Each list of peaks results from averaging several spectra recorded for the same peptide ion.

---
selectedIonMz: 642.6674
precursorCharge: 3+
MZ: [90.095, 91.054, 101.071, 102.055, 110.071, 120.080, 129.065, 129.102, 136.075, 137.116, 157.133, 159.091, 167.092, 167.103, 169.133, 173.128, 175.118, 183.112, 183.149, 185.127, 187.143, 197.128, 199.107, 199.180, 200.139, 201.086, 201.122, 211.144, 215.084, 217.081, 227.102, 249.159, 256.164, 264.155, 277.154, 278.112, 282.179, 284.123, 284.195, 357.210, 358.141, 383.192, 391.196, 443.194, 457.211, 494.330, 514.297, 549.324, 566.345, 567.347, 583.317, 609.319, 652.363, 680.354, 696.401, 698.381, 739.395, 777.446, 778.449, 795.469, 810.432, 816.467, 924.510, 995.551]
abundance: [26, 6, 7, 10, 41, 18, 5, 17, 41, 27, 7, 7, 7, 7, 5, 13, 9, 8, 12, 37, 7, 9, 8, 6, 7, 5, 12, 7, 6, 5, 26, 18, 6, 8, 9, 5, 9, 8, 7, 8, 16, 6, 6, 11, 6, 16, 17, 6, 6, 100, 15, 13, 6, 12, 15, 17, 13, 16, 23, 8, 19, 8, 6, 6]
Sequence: LSPEMVSASTLAGDPITAR[+10.0083] - fairly high, 90%
Chemical formula: C75[13C]6H138N18[15N]4O29S | Share of listed intensity explained: 30% | Bond coverage: 7 of 18 | From protein: Phosphoglucomutase (pgm, P36938) | Organism: Escherichia coli
What each peak is: [(102.06, "imm(E)"), (173.13, "a2"), (183.11, "b2-H2O"), (185.13, "y1"), (201.12, "b2"), (256.16, "y2"), (357.21, "y3"), (358.14, "PEM internal"), (383.19, "GDPI internal"), (457.21, "PEMV internal"), (567.35, "y5"), (739.40, "y7"), (810.43, "y8")]

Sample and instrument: In terms of species, the sample is from Escherichia coli. Tandem mass spectra were obtained by HCD.